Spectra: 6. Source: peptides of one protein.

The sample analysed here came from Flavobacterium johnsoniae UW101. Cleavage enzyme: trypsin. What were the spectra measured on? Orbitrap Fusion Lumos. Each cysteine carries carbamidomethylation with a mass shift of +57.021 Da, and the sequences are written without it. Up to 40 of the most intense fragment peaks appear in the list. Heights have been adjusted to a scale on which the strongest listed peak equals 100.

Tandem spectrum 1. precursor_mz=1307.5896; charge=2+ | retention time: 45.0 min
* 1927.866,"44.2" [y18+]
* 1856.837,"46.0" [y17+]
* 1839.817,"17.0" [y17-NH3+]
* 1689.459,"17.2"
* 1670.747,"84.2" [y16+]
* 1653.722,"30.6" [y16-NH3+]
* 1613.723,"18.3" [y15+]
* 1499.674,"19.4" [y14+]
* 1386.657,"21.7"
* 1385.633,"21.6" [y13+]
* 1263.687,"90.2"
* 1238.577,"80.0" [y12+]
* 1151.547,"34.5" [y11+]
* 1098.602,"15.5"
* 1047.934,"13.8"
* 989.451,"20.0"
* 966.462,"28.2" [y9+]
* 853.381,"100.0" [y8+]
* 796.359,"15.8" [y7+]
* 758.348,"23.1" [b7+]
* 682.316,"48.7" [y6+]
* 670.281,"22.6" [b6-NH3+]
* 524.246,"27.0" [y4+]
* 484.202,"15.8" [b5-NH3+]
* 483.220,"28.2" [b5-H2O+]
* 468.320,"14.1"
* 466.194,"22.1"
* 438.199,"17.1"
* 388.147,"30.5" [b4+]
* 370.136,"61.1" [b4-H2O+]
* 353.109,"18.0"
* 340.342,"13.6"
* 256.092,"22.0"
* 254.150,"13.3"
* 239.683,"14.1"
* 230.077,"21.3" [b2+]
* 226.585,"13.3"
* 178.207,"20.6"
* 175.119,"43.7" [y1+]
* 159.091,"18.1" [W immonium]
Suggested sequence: NDGTLWAWGNNFSGQLGNGTSFDR (0.99)

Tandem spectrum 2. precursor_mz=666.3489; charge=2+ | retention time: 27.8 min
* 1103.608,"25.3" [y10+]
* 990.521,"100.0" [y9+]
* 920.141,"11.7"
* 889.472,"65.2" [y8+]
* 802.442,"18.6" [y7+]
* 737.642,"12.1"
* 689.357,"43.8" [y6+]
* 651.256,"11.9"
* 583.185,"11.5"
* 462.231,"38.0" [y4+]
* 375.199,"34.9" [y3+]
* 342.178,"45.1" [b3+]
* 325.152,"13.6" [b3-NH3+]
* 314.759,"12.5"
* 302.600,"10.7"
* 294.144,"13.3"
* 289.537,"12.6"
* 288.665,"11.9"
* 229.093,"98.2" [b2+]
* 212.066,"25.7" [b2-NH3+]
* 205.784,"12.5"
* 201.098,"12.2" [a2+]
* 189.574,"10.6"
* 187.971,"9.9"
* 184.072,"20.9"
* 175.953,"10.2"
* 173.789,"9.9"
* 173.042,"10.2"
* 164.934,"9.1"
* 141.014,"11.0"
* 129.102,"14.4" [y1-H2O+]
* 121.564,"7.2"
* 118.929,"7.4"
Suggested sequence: NNLTSLNLSNNK (0.99)

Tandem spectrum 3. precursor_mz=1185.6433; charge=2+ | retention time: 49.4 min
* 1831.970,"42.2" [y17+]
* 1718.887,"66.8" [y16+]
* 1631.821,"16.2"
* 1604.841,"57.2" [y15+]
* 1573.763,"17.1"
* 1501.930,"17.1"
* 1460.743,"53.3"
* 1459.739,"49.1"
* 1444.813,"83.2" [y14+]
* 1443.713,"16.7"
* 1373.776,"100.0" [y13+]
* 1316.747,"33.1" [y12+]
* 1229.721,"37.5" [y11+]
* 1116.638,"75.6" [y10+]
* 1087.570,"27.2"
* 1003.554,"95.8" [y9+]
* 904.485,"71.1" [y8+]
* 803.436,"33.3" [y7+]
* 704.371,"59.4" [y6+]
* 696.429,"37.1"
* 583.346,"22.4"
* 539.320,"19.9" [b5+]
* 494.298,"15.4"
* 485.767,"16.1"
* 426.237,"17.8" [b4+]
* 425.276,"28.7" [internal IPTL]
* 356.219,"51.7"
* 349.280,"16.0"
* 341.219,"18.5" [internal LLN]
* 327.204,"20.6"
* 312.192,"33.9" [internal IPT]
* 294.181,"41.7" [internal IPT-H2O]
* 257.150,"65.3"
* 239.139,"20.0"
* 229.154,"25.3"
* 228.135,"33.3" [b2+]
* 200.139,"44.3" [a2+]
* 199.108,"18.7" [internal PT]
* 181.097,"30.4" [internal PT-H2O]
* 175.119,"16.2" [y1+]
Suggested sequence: NIPTLLNCAGSLIVTVSQTNVR (0.99)

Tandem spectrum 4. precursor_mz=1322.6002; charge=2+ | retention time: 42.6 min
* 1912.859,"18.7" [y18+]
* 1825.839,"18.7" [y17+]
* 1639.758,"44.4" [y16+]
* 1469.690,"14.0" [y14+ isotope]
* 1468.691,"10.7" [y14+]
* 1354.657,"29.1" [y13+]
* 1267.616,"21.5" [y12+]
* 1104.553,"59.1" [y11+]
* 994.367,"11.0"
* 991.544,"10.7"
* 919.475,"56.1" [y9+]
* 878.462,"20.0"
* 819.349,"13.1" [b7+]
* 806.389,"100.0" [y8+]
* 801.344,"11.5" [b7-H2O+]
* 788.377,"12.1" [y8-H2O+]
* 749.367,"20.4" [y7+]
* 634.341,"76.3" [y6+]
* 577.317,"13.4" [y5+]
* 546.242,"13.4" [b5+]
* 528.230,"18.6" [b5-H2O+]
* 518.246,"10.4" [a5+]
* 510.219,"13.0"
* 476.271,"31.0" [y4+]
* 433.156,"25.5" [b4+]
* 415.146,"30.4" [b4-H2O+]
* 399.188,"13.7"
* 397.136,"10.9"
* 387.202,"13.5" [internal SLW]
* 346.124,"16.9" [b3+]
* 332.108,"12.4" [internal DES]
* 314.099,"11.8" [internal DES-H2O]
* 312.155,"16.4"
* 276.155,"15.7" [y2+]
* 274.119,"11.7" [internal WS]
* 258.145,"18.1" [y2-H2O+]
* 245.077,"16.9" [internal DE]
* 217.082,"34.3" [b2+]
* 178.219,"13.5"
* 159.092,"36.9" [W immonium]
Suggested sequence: TDESLWSWGNNSYGQLGDGTSIEK (0.99)

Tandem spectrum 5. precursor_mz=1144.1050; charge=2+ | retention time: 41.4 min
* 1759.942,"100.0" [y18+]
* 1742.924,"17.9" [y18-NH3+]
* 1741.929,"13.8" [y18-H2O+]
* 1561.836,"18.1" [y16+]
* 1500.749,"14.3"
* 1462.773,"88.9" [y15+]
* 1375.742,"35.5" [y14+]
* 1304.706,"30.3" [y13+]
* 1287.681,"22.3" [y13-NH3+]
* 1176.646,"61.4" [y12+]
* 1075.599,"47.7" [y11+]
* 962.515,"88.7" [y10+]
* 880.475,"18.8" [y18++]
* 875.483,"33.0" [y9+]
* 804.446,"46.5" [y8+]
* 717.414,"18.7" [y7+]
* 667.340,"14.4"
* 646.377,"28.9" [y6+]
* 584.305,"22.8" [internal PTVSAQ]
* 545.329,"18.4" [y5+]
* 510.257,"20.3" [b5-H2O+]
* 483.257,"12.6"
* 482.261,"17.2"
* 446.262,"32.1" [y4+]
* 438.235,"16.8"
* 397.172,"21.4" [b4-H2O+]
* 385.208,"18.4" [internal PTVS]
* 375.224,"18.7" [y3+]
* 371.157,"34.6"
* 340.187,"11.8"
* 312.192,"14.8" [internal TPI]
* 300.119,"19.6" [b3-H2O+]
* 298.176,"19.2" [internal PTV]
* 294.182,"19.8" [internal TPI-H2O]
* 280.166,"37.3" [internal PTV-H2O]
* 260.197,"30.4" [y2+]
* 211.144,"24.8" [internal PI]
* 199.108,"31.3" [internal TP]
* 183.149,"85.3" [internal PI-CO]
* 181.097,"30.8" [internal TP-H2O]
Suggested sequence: ESTPIPTVSAQTLSASATVADLK (0.99)

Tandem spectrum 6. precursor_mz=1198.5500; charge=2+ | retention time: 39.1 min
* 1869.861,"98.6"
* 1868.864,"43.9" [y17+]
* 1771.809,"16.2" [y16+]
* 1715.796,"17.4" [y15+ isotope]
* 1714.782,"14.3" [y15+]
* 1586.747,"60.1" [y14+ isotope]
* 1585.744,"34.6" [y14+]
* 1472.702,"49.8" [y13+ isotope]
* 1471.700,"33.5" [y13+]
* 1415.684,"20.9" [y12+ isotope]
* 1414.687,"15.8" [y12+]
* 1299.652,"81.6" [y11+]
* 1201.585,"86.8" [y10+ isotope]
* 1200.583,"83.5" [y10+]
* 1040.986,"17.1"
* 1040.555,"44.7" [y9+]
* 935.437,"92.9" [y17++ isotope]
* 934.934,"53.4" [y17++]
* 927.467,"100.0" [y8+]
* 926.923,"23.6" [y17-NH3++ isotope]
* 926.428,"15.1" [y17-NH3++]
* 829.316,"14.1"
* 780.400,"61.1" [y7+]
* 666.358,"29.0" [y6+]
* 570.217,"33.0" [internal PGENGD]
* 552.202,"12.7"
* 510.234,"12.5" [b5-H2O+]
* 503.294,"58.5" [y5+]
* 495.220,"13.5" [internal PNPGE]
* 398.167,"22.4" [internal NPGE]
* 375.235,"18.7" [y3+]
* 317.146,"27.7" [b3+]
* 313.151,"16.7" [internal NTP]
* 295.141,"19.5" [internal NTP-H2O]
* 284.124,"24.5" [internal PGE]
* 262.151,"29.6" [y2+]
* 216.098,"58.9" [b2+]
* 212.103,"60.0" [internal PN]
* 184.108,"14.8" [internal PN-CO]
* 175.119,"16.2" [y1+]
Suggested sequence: TNTPNPGENGDVCIFNYGALSR (0.99)

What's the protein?
Regulator of chromosome condensation, RCC1 (Fjoh_1189, A5FKP6).